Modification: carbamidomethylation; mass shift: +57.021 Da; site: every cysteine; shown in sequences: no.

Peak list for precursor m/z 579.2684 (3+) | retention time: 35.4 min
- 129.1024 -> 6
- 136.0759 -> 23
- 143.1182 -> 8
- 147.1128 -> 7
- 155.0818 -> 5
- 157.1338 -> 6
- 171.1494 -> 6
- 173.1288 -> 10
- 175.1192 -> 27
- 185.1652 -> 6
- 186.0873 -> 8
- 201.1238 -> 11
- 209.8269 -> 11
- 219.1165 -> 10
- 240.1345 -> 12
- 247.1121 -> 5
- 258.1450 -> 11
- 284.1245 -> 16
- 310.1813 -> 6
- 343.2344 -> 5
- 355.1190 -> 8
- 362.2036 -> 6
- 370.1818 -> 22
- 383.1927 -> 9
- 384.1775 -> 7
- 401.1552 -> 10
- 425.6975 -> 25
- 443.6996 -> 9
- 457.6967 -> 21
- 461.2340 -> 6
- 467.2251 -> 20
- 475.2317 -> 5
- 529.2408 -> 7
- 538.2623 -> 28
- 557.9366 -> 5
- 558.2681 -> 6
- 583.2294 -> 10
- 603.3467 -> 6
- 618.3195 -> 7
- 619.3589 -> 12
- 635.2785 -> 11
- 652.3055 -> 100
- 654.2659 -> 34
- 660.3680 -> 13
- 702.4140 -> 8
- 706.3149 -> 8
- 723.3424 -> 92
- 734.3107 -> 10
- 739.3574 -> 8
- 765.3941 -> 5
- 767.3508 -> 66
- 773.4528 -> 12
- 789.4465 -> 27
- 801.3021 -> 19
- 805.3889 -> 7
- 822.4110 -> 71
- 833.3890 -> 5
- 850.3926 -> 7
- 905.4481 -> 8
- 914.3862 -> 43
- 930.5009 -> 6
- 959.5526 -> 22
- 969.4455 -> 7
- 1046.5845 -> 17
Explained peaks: 175.1192 y1, 467.2251 y3, 538.2623 y4, 652.3055 y5, 723.3424 y6, 822.4110 y7, 969.4455 y8, 461.2340 y12+++, 355.1190 b3, 583.2294 b5, 654.2659 b6, 767.3508 b7, 384.1775 b7++, 914.3862 b8, 457.6967 b8++, 706.3149 y6-NH3, 805.3889 y7-NH3, 905.4481 y8-CH4SO, 850.3926 b8-CH4SO, 739.3574 a7, 557.9366 precursor-CH4SO+++, 186.0873 int(AN), 219.1165 int(M(+15.99)V-CO), 247.1121 int(M(+15.99)V), 136.0759 imm. Y, 558.2681 precursor-CH4SO+++ iso1
Rank 1: GCHLDALM(+15.99)VANAYER
Est. probability: 99%
Modifications: oxidation on M8 | Formula: C72H114N22O24S2 | Error: +0.9 ppm | Share of listed intensity explained: 61% | Cleavages seen: 10 of 14 | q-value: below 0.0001 | Organism: Cupriavidus necator | Neutral mass: 1734.783 Da | Stretches of unproven order: G1-H3, L4-D5, Y13-E14

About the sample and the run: The biological material was derived from Cupriavidus necator H16. The sample: strain: H16 (DSM 428); genome: GCA_000009285.2; material: whole cells; setting: chemostat steady state; medium: minimal medium, ammonium limitation (fructose carbon source); dilution rate: 0.25 per hour. Enzyme used for proteolysis: trypsin. Spectra were acquired by HCD fragmentation; the instrument was Q Exactive HF.